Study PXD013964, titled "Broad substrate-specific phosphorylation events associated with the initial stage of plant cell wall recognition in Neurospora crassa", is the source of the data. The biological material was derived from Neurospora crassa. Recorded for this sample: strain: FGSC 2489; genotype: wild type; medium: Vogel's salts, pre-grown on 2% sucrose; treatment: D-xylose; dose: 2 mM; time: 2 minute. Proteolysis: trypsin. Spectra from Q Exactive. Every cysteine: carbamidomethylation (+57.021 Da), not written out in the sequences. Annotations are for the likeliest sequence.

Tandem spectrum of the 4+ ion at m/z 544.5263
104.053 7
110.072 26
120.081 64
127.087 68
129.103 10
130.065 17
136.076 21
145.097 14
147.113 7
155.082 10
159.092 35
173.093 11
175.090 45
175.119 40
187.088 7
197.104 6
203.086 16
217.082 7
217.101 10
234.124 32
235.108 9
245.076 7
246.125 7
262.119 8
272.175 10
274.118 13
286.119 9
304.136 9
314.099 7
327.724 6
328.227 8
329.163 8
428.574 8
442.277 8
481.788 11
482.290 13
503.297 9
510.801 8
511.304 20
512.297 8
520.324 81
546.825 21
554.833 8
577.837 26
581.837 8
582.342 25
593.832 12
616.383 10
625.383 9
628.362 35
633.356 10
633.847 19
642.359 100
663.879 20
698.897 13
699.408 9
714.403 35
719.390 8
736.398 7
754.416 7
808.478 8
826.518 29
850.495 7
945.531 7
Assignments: 175.12 (y1) | 442.28 (y4) | 481.79 (y8^2) | 593.83 (y10^2) | 642.36 (y11^2) | 428.57 (y11^3) | 698.90 (y12^2) | 262.12 (b2) | 808.48 (y7-NH3) | 945.53 (y8-NH3) | 633.36 (y11-H2O^2) | 633.85 (y11-NH3^2) | 234.12 (a2) | 110.07 (immonium H) | 120.08 (immonium F) | 159.09 (immonium W) | 482.29 (y8^2+i)
Match: NFDESWIPSHHLNRPVAR
P(correct): 0.90
Modifications: none
Bond coverage: 7 of 17
Taxon: Neurospora crassa
Neutral mass: 2174.076 Da